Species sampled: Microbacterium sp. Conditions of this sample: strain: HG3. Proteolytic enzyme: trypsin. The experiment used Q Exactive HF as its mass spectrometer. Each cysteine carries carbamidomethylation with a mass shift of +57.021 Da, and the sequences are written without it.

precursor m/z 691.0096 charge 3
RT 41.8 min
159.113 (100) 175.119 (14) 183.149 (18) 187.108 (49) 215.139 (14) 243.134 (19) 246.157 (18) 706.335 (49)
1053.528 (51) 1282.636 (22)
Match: SVLENM(+15.99)VSAAPHITETEAR
How sure: 0.90
Modified residues: oxidation on M6
Formula: C86H143N25O32S
Calculated monoisotopic mass: 2070.0052 Da
Intensity explained: 95%
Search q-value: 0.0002
Observed mass: 2070.007 Da
Residues the ladder does not order: S1-V2, L3-V7, S8-A10, P11-I13, T14-E17
Interpreted peaks:
159.113 (100) [a2] 175.119 (14) [y1] 183.149 (18) [?] 187.108 (49) [b2] 215.139 (14) [internal-IT] 243.134 (19) [internal-LE] 246.157 (18) [y2] 706.335 (49) [y6]
1053.528 (51) [y9] 1282.636 (22) [y12]